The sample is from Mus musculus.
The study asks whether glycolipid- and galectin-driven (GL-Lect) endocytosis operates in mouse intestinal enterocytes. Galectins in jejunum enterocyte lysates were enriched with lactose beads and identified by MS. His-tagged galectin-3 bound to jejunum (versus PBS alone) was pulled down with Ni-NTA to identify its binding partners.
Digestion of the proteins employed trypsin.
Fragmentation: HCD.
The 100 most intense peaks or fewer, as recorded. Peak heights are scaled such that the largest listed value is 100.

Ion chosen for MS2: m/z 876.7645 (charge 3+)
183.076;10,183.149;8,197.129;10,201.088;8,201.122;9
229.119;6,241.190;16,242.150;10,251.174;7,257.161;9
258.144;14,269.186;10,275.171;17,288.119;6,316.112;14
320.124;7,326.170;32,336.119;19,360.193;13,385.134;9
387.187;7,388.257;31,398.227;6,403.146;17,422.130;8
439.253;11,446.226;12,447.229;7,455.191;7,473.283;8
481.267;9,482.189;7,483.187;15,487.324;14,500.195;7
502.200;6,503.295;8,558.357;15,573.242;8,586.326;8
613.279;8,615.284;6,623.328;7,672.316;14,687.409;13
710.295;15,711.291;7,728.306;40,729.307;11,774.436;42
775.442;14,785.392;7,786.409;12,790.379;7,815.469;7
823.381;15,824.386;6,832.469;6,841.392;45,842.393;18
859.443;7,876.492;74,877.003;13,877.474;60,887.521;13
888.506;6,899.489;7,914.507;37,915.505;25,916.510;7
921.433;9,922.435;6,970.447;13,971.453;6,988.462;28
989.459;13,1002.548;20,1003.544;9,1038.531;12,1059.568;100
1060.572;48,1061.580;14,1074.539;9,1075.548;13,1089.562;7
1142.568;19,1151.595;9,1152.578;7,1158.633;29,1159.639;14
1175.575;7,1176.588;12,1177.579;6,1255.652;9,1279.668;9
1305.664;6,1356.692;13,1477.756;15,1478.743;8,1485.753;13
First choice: [Acetyl]-ASDSPIDLFYGDFVGDISEAVIQK, 85%
Intensity explained: 57%
Bond coverage: 19 of 23
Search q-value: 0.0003
From protein: Guanine deaminase (Gda, Q9R111)
Organism: Mus musculus
Peak labels: 183.076 is b2-H2O+ | 201.088 is b2+ | 201.122 is internal IS | 229.119 is internal ID | 242.150 is internal IQ | 257.161 is y2-H2O+ | 258.144 is y2-NH3+ | 275.171 is y2+ | 288.119 is a3+ | 316.112 is b3+ | 320.124 is internal GDF | 326.170 is internal PID | 336.119 is internal YGD | 385.134 is b4-H2O+ | 387.187 is internal SEAV | 388.257 is y3+ | 403.146 is b4+ | 439.253 is internal PIDL | 482.189 is b5-H2O+ | 483.187 is internal FYGD | 487.324 is y4+ | 500.195 is b5+ | 558.357 is y5+ | 586.326 is internal PIDLF | 613.279 is b6+ | 687.409 is y6+ | 710.295 is b7-H2O+ | 728.306 is b7+ | 729.307 is b7+ M+1 | 774.436 is y7+ | 775.442 is y7+ M+1 | 823.381 is b8-H2O+ | 824.386 is b8-H2O+ M+1 | 841.392 is b8+ | 842.393 is b8+ M+1 | 887.521 is y8+ | 970.447 is b9-H2O+ | 971.453 is b9-H2O+ M+1 | 988.462 is b9+ | 989.459 is b9+ M+1 | 1002.548 is y9+ | 1003.544 is y9+ M+1 | 1059.568 is y10+ | 1060.572 is y10+ M+1 | 1061.580 is y10+ M+2 | 1158.633 is y11+ | 1159.639 is y11+ M+1 | 1477.756 is y14+